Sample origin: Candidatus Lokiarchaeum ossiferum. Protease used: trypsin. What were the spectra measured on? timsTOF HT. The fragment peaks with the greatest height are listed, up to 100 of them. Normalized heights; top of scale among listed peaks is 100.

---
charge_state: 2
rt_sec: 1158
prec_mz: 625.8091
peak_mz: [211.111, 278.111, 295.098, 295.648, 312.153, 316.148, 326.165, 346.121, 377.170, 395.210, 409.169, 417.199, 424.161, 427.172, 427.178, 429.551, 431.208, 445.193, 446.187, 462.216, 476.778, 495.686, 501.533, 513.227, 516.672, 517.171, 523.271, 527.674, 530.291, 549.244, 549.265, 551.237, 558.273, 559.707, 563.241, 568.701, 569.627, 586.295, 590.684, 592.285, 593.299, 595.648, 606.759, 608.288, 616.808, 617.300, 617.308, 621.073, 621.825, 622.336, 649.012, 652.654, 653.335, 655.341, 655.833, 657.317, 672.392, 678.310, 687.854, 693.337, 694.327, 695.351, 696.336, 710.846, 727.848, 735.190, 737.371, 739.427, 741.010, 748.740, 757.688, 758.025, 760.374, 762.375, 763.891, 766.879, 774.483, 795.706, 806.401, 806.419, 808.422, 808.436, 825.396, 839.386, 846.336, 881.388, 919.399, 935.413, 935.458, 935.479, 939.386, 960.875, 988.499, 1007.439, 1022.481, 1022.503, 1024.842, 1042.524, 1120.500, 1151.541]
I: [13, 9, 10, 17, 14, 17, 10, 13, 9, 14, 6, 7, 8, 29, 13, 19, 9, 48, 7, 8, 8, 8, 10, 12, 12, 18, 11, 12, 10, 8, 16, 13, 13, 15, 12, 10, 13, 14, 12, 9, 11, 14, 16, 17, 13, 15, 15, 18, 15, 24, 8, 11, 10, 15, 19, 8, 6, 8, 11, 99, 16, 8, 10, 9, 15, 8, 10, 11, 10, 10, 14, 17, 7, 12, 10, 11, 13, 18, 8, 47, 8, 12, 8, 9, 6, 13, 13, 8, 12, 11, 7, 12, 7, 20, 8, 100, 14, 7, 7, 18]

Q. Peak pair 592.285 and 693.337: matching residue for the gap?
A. Difference 101.052, in line with threonine (T) (residue mass 101.048).

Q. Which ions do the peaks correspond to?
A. y5 = 592.285, y6 +T = 693.337, y7 +I = 806.419, y8 +E = 935.458, y9 +S = 1022.503, y10 +E = 1151.541, b3 +VES = 316.148, b4 +E = 445.193, b5 +I = 558.273, b7 +TT = 760.374, y7-NH3(2+) = 395.210, b2-H2O = 211.111, b4-H2O = 427.178, a4 = 417.199, p-H2O(2+) = 616.808, p-NH3(2+) = 617.300, int(ESE) = 346.121, int(SEIT) = 431.208, int(TTEN) = 446.187, p-H2O(2+) M+1 = 617.308

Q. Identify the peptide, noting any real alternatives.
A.
1. VESEITTENTK	99%

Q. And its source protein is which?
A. Transcription regulator TrmB N-terminal domain-containing protein (NEF87_000448, A0ABY6HLH3), residues 198 to 208.

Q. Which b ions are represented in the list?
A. b3, b4, b5 and b7.

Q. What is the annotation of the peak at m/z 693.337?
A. That's y6 at m/z 693.337, in other words the last 6 residues (TTENTK), charge 1+.